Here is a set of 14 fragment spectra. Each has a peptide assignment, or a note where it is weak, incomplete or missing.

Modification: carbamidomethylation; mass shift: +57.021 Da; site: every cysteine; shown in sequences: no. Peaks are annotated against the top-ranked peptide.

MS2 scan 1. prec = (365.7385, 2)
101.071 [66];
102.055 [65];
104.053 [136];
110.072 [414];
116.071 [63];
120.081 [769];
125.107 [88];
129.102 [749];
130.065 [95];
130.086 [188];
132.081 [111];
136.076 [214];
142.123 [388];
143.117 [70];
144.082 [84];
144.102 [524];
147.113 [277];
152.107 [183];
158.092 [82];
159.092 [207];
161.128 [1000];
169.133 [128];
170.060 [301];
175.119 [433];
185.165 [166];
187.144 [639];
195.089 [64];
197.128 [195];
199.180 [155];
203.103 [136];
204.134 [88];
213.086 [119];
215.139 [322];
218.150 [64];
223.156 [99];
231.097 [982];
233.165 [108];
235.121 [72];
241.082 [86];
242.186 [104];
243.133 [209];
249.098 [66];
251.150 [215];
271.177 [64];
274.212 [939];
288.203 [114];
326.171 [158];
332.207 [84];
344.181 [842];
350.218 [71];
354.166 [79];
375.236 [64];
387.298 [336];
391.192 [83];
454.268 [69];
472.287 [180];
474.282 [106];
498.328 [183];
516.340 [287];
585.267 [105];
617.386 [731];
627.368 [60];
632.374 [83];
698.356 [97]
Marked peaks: -
Best candidate: unknown

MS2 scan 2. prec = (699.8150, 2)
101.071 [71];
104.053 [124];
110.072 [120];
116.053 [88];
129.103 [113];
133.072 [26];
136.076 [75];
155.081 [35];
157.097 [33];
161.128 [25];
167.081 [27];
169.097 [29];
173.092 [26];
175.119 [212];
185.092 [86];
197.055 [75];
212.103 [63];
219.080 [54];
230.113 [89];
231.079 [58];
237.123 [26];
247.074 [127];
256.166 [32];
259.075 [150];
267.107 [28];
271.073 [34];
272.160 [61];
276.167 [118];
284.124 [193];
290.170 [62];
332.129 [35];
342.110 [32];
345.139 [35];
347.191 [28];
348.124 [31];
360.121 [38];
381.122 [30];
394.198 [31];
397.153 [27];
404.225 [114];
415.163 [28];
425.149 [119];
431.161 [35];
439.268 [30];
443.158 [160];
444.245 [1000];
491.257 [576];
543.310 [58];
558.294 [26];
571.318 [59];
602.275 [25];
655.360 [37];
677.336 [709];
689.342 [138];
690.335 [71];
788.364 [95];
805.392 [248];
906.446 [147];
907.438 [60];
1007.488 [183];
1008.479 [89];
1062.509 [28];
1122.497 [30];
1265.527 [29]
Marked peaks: -
Best candidate: no peptide assigned

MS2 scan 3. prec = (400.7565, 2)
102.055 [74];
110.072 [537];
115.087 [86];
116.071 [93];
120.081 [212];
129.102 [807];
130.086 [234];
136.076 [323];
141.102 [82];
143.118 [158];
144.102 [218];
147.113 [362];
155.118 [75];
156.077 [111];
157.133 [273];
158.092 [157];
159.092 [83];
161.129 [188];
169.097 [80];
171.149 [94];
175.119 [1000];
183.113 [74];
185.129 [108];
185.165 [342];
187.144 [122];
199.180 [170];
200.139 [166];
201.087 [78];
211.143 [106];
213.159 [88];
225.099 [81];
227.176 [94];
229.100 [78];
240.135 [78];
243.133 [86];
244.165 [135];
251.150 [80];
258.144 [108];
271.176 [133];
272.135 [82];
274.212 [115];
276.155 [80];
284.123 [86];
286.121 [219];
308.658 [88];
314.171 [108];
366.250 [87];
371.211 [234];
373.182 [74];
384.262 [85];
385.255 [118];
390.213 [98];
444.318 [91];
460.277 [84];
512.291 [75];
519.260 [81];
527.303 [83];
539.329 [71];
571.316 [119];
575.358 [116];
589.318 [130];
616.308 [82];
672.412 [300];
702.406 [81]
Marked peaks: -
Best candidate: unassigned

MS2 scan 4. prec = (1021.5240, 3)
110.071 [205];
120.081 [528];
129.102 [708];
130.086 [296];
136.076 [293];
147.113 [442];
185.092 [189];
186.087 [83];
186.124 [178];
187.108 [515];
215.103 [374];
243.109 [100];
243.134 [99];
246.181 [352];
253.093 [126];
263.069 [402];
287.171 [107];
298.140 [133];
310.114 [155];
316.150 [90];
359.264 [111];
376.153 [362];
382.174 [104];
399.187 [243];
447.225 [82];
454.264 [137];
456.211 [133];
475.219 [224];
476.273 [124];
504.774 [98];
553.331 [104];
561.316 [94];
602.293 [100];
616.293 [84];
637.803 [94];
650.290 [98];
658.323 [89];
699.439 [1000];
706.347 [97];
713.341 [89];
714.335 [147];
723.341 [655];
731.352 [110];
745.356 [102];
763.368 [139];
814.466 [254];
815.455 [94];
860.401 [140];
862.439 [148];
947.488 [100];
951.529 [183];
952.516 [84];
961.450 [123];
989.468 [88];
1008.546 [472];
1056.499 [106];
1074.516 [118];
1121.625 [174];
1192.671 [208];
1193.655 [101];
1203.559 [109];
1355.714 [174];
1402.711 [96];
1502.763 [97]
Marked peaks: -
Best candidate: unassigned

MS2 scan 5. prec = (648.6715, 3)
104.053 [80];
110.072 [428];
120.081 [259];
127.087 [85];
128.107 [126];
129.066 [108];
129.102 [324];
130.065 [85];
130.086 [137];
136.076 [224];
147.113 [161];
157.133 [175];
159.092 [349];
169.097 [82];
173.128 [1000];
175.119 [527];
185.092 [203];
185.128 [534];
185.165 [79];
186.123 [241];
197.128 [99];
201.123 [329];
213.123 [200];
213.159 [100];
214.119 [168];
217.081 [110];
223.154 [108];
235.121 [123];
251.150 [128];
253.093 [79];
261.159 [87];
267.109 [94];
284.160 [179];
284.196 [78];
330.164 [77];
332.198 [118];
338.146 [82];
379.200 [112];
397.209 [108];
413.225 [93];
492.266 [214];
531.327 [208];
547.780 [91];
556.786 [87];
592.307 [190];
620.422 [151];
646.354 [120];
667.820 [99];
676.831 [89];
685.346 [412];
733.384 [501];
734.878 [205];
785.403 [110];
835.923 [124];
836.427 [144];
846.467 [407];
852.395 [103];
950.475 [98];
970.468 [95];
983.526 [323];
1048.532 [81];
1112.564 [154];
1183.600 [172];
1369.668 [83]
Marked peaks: -
Best candidate: unassigned

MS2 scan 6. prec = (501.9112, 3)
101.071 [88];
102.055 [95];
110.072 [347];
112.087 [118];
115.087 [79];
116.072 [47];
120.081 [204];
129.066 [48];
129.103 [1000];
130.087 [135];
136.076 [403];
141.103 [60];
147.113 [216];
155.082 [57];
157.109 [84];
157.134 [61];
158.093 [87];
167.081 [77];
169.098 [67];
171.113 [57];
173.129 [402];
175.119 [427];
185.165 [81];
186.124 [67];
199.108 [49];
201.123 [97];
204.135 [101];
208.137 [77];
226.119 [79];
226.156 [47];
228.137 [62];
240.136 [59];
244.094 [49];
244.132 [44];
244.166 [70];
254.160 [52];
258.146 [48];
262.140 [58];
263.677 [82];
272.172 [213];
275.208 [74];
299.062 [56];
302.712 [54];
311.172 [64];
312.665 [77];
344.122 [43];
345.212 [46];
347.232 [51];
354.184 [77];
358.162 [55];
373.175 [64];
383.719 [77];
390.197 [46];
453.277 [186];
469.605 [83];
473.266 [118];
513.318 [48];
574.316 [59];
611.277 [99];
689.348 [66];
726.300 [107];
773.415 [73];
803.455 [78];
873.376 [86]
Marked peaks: 147.113 = y1 | 262.140 = y2 | 390.197 = y3 | 574.316 = y5 | 689.348 = y6 | 129.103 = y1-H2O | 130.087 = y1-NH3 | 244.132 = y2-H2O | 373.175 = y3-NH3 | 228.137 = b4-H2O++ | 101.071 = Imm-Q | 112.087 = Imm-R-NH3 | 136.076 = Imm-Y
Best candidate: RKSTVY[+79.9663]DALQDK
Estimated confidence: 0.60
Alternatives: RKST[+79.9663]VYDALQDK - 0.15; RKS[+79.9663]TVYDALQDK - 0.15
Localization is not certain.
Protein match: Mannitol-1-phosphate 5-dehydrogenase (NCU07318, Q7SA44)
Position in protein: 240-251

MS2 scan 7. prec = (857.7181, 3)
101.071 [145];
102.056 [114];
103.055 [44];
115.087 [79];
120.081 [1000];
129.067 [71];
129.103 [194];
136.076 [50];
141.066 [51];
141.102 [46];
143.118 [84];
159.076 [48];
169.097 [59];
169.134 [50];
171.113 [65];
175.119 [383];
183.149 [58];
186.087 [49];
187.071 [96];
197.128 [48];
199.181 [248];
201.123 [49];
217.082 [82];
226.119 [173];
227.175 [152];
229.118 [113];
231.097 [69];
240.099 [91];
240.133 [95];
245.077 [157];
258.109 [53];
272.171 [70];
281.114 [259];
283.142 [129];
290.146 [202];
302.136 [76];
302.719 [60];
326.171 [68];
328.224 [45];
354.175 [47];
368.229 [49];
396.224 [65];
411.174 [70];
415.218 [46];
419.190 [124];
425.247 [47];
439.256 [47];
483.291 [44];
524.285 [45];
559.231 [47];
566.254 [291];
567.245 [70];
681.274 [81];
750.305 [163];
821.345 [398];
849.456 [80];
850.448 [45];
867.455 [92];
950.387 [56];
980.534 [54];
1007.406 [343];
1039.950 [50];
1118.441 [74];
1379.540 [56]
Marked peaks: -
Best candidate: not identified

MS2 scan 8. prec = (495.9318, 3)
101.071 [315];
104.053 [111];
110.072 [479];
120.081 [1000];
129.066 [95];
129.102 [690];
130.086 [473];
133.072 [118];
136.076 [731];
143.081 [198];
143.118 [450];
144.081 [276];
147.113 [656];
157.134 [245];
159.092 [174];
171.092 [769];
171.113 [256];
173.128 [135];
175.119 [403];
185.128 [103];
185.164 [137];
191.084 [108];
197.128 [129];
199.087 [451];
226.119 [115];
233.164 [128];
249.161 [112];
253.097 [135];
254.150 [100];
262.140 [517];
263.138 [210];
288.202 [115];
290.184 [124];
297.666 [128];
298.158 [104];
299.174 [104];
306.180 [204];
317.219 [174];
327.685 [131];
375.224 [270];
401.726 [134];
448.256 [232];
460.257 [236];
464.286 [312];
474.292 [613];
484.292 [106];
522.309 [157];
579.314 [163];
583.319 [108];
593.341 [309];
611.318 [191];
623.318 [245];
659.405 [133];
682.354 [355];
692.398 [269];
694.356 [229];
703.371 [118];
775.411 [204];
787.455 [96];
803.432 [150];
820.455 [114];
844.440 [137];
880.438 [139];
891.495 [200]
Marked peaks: -
Best candidate: unassigned

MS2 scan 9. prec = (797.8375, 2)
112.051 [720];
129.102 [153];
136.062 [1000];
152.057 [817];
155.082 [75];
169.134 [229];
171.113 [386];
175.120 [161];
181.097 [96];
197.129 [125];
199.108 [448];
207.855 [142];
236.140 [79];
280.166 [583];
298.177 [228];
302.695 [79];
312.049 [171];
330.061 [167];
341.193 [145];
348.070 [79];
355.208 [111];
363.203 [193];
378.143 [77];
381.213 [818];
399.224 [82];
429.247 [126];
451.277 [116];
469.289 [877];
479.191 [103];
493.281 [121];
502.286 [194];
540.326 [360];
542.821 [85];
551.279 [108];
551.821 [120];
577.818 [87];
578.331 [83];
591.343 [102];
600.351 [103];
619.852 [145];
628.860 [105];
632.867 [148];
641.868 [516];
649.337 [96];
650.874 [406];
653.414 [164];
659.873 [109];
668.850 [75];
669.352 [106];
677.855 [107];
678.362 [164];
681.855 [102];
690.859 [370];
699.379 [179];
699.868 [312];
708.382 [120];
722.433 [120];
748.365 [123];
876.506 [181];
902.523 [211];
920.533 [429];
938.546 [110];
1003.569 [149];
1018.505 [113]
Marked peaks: -
Best candidate: unknown

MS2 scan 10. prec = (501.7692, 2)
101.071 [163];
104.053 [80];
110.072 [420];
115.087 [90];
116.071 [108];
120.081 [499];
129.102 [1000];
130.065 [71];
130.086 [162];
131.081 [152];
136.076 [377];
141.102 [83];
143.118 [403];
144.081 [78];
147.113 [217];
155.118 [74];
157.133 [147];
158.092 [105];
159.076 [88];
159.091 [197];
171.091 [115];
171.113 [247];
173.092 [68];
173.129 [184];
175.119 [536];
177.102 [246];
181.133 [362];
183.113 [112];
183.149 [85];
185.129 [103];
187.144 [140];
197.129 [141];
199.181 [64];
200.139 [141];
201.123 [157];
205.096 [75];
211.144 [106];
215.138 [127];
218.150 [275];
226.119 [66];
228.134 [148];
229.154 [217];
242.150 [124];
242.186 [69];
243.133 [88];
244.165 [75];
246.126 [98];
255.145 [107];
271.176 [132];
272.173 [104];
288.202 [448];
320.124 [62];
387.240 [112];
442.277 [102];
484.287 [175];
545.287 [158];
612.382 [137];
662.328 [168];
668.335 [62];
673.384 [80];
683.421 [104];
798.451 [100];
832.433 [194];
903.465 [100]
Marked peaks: 175.119 = y1 | 288.202 = y2 | 662.328 = y5 | 832.433 = y7 | 903.465 = y8 | 171.113 = b2 | 228.134 = b3 | 158.092 = y1-NH3 | 271.176 = y2-NH3 | 143.118 = a2 | 200.139 = a3 | 242.150 = int(AGI) | 101.071 = Imm-Q | 104.053 = Imm-M
Best candidate: VAGIQMDLR
Estimated confidence: 0.80
Alternatives: something unlisted - 0.20

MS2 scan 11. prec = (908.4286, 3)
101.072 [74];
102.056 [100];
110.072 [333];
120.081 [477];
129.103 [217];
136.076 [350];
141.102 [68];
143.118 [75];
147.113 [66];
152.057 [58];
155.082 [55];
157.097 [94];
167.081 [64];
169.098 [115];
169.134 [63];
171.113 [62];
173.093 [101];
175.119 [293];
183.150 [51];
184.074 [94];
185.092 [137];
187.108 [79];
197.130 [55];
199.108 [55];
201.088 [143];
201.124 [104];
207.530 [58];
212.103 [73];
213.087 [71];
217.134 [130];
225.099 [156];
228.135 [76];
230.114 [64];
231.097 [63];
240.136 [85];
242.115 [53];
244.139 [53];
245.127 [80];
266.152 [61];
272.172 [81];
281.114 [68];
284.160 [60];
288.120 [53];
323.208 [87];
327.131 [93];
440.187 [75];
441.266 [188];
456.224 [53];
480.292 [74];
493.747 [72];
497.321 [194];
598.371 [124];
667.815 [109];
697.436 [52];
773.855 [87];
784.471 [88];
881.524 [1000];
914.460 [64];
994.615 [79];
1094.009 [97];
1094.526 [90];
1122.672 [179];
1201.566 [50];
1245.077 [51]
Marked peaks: -
Best candidate: none found

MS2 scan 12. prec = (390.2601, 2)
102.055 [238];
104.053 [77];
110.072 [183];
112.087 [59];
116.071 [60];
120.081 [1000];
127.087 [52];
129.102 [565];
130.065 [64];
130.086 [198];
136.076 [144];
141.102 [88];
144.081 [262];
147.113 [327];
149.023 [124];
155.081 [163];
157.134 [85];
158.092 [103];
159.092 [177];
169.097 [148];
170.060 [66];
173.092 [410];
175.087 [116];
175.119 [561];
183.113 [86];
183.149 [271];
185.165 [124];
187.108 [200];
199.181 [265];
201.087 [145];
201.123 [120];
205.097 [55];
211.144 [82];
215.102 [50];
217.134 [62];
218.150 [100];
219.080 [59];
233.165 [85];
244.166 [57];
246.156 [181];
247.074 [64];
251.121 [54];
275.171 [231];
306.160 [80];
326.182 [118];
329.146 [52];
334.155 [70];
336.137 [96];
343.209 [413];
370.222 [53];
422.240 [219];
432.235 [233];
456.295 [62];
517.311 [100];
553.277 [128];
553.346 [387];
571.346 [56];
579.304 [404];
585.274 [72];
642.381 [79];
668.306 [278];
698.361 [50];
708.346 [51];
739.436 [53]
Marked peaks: 175.119 = y1 | 246.156 = y2 | 343.209 = y3 | 456.295 = y4 | 553.346 = y5 | 158.092 = y1-NH3 | 326.182 = y3-NH3 | 199.181 = a2 | 112.087 = Imm-R-NH3
Best candidate: LIPLPAR
Estimated confidence: 0.90
Bonds covered: 5 of 6

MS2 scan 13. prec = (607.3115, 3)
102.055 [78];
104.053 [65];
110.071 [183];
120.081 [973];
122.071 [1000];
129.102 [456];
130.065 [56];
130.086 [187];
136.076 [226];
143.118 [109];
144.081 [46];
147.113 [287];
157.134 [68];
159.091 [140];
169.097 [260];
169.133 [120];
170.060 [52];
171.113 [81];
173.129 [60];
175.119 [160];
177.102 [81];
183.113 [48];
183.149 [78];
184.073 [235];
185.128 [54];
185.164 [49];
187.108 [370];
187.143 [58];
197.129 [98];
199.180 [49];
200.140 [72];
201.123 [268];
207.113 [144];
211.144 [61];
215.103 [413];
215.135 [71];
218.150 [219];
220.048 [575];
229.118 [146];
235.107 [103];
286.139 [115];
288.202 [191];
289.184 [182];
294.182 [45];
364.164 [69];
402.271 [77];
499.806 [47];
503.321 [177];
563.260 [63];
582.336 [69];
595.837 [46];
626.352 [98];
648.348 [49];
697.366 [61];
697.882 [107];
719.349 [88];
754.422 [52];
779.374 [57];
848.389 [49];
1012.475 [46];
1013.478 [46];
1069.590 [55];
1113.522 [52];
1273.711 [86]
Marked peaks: -
Best candidate: no reliable match

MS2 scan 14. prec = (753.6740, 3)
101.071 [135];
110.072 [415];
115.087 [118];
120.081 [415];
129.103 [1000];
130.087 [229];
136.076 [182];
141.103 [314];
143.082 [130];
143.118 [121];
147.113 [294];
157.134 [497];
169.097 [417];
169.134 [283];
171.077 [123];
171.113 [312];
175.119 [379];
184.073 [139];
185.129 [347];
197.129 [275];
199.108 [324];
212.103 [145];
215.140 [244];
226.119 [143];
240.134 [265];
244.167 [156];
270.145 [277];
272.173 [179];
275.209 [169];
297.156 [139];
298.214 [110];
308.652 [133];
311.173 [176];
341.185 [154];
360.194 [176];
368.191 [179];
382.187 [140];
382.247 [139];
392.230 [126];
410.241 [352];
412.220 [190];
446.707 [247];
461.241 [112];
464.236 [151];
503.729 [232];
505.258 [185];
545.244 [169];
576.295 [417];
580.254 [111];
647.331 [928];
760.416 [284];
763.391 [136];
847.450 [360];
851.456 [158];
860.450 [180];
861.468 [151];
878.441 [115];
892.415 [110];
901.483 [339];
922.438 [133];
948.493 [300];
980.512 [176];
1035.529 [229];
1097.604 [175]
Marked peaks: -
Best candidate: unknown

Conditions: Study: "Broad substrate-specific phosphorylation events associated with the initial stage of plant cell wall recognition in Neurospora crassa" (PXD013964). Sample organism: Neurospora crassa. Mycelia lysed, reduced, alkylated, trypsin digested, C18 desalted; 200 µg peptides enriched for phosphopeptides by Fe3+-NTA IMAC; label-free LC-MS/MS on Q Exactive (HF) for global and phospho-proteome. Proteolysis was carried out with trypsin.